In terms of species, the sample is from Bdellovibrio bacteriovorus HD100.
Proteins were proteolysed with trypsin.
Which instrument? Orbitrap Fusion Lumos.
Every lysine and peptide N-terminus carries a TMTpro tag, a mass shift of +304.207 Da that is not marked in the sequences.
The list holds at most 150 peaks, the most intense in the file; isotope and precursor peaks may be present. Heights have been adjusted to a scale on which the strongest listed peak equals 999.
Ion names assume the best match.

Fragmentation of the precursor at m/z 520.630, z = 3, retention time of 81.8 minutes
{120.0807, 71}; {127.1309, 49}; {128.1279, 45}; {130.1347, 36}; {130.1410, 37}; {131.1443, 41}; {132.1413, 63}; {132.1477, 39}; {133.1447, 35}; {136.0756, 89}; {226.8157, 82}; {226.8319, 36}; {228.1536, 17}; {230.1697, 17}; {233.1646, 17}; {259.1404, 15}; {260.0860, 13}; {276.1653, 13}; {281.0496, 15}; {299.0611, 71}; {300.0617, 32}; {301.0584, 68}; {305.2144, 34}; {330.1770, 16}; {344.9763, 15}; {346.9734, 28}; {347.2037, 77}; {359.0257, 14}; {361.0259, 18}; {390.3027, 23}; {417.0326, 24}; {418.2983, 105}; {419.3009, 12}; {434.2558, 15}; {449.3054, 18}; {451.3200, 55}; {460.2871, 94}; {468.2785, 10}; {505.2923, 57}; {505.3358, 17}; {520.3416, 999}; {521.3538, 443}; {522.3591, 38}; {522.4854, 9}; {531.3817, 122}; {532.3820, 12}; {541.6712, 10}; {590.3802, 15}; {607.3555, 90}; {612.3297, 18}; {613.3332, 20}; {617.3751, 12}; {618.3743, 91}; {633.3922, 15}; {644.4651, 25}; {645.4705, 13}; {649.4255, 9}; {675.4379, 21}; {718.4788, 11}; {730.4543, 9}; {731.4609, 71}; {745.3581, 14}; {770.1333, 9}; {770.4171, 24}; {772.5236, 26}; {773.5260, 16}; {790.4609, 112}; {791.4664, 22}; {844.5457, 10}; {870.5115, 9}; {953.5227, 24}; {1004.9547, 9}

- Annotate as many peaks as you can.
  y_2: 276.1653
y_3: 347.2037
y_4: 460.2871
y_5: 607.3555
y_6: 770.4171
b_1: 418.2983
b_2: 531.3817
b_4: 675.4379
b_5: 790.4609
b_6: 953.5227
y_2-NH3: 259.1404
y_3-NH3: 330.1770
a_1: 390.3027
internal SGD: 260.0860
Imm-F: 120.0807
Imm-Y: 136.0756
whole tag: 305.2144
tag reporter: 127.1309
tag reporter: 128.1279
tag reporter: 130.1347
tag reporter: 130.1410
tag reporter: 131.1443
tag reporter: 132.1413
tag reporter: 132.1477
tag reporter: 133.1447
b_1 M+1: 419.3009
b_2 M+1: 532.3820
b_5 M+1: 791.4664

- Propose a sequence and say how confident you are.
  1. LLSGDYFIATR (prob. 99%)

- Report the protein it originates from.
  Penicillin-binding protein 1B (mrcB, Q6MI27), residues 109 to 119.

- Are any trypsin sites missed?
  No.

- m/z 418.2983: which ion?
  m/z 418.2983, ion b_1, the first residue (L), charge 1+.

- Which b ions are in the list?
  b1, b2, b4, b5 and b6.